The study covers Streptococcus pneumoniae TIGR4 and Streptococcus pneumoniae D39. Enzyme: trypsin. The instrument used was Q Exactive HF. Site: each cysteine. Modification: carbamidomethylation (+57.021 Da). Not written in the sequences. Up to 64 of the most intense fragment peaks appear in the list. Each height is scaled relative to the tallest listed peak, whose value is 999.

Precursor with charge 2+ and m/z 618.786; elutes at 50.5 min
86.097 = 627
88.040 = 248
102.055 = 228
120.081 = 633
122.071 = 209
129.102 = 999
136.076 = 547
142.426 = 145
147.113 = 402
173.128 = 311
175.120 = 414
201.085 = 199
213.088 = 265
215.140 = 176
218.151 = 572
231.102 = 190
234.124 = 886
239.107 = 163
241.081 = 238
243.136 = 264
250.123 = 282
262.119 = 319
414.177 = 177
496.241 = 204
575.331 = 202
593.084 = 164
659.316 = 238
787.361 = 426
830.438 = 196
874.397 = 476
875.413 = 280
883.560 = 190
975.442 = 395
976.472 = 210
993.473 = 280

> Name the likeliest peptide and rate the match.
NFTSGAYSYAR
Confidence: firm, 99%

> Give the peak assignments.
120.081: imm F | 136.076: imm Y | 175.120: y1 | 234.124: a2 | 262.119: b2 | 659.316: y5 | 787.361: y7 | 874.397: y8 | 975.442: y9

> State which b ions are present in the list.
b2.

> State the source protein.
Oligopeptide-binding protein AmiA (amiA, P18791, Streptococcus pneumoniae), residues 266 to 276.